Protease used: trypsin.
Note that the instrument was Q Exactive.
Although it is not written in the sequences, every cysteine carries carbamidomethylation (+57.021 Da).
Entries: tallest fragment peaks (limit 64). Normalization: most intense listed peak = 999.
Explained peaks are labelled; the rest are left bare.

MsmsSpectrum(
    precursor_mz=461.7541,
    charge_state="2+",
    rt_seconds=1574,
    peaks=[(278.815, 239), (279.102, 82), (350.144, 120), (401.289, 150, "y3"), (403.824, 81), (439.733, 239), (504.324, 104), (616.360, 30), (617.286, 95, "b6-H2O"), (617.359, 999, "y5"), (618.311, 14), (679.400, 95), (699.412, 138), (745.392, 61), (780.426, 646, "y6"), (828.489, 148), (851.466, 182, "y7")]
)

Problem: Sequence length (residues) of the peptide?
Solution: The peptide is 8 residues long.

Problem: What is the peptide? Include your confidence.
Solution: AAYDTILR
ID confidence: 99%

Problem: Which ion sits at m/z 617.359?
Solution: m/z 617.359 is due to y5, that is, the last 5 residues (DTILR), charge 1+.

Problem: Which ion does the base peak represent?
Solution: The signal at m/z 617.359 is annotated y5: the last 5 residues (DTILR), charge 1+.

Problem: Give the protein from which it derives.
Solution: J domain-containing protein (CHLRE_04g213985v5, A0A2K3DT94), residues 57 to 64.